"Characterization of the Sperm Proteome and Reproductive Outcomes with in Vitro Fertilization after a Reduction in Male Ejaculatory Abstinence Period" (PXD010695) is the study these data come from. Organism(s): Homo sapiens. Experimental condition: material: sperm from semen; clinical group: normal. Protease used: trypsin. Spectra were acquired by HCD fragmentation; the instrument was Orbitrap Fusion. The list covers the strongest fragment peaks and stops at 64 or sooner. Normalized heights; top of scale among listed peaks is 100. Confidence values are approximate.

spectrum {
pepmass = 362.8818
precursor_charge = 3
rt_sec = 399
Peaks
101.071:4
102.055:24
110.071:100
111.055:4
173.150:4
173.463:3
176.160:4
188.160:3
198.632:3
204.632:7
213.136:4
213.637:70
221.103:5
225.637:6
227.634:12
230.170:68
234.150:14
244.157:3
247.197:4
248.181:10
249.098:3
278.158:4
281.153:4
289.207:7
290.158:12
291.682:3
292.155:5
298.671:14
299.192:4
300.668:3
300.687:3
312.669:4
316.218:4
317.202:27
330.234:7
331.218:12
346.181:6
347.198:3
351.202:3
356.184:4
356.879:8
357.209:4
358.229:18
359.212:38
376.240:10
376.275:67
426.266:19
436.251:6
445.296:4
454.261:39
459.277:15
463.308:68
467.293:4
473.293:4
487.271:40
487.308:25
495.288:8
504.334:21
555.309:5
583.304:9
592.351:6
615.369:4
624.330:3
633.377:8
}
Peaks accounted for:
376.275	y1 +K[TMT6plex]
504.334	y2 +Q
633.377	y3 +E
454.261	b4
583.304	b5 +E
487.308	y2-17
244.157	y2-17^2
615.369	y3-18
436.251	b4-18
356.879	precursor-18^3
357.209	precursor-17^3
101.071	Q immonium
102.055	E immonium
230.170	whole tag
Peptide: [Acetyl]-NALLEQK[TMT6plex] 80%